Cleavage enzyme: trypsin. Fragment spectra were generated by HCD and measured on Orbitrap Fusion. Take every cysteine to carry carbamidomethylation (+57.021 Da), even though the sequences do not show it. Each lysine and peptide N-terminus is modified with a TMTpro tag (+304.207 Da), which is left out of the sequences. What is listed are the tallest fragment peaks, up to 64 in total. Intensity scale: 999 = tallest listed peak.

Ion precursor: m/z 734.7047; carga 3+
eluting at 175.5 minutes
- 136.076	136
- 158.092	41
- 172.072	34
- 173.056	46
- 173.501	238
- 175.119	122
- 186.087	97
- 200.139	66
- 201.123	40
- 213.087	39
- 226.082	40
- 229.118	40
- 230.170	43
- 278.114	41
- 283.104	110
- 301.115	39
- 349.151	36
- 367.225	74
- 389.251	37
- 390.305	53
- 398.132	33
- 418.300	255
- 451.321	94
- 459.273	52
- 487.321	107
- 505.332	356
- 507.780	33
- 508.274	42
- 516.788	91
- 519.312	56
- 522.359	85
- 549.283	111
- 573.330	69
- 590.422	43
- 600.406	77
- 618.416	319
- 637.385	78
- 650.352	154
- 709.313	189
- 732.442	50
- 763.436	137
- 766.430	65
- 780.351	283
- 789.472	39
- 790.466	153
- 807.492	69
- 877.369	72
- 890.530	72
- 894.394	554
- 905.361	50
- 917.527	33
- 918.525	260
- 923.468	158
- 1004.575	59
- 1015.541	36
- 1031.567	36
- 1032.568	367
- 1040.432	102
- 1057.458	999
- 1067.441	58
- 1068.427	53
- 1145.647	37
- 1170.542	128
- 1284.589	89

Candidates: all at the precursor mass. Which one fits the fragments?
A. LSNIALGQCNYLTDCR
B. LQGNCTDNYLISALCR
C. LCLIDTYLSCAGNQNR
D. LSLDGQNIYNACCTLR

Option D, LSLDGQNIYNACCTLR.

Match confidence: very strong, 99%
Peak annotations: 175.119 = y1, 389.251 = y3, 549.283 = y4, 709.313 = y5, 780.351 = y6, 894.394 = y7, 1057.458 = y8, 1170.542 = y9, 1284.589 = y10, 418.300 = b1, 505.332 = b2, 618.416 = b3, 790.466 = b5, 918.525 = b6, 1032.568 = b7, 1145.647 = b8, 158.092 = y1-NH3, 877.369 = y7-NH3, 1040.432 = y8-NH3, 487.321 = b2-H2O, 600.406 = b3-H2O, 1015.541 = b7-NH3, 390.305 = a1, 590.422 = a3, 890.530 = a6, 1004.575 = a7, 173.056 = internal DG, 186.087 = internal GQ, 201.123 = internal SL, 229.118 = internal LD, 278.114 = internal YN, 301.115 = internal DGQ, 349.151 = internal YNA, 136.076 = imm Y
Further peaks fit a co-eluting peptide: DVMICPDTSLEDAK [z=3] - 451.321 = y1, 519.312 = b2, 522.359 = y2, 637.385 = y3, 650.352 = b3, 763.436 = b4, 766.430 = y4, 923.468 = b5